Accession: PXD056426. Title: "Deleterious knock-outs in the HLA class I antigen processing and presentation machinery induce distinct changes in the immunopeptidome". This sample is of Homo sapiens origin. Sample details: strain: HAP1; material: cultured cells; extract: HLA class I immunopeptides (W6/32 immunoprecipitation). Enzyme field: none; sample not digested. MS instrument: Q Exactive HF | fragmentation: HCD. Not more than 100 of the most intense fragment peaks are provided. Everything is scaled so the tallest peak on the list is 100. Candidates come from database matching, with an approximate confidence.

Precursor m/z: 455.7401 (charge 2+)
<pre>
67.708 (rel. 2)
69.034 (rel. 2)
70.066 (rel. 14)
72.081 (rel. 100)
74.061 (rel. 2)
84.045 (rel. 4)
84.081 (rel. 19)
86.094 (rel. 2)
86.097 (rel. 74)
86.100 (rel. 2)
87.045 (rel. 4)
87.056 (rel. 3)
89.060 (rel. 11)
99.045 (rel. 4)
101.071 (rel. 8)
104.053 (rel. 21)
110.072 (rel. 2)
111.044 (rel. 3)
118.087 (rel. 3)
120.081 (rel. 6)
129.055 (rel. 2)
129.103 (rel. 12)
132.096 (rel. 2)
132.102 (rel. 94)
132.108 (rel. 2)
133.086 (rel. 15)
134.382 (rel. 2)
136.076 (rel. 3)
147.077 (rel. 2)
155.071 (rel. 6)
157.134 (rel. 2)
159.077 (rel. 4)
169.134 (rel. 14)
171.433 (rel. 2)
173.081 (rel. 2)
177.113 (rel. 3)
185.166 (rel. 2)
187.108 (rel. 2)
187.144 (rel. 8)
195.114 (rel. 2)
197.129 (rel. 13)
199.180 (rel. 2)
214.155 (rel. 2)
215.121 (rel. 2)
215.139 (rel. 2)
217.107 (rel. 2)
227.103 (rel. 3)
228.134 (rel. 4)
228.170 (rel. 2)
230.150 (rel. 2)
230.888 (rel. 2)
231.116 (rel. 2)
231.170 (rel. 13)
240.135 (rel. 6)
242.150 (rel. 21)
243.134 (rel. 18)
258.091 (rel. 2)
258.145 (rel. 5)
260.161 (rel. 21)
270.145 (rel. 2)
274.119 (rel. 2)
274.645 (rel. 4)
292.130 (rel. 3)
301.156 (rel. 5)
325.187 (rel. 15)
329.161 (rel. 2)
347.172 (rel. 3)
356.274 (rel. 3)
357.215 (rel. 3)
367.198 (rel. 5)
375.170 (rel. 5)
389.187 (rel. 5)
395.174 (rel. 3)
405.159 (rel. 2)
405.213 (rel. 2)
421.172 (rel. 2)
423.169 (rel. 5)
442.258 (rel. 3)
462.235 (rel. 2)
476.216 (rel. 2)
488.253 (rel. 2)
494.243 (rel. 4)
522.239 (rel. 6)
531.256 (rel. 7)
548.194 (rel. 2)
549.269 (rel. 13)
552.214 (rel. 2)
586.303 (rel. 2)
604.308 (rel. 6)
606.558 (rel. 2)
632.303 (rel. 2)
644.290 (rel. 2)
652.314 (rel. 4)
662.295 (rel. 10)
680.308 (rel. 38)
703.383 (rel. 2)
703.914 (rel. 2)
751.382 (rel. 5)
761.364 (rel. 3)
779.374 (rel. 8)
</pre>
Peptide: KEFGSMVL
ID confidence: confident
Modifications: none | Elemental formula: C41H67N9O12S | Theoretical neutral mass: 909.4630 Da | Error: +2.9 ppm | Cleavages seen: 6 of 7 | Taxon: Homo sapiens
Explained peaks: {"V immonium": 72.081, "E-18 immonium": 84.045, "K-17 immonium": 84.081, "L/I immonium": 86.097, "M immonium": 104.053, "F immonium": 120.081, "y1": 132.102, "a2": 230.150, "internal MV": 231.116, "y2": 231.170, "b2-18": 240.135, "b2": 258.145, "internal FGS-18": 274.119, "internal FGS": 292.130, "internal GSMV": 375.170, "b3": 405.213, "internal EFGS": 421.172, "internal FGSM": 423.169, "b4": 462.235, "y5-18": 488.253, "b5-18": 531.256, "b5": 549.269, "a6": 652.314, "b6-18": 662.295, "b6": 680.308, "a7": 751.382, "b7-18": 761.364, "b7": 779.374}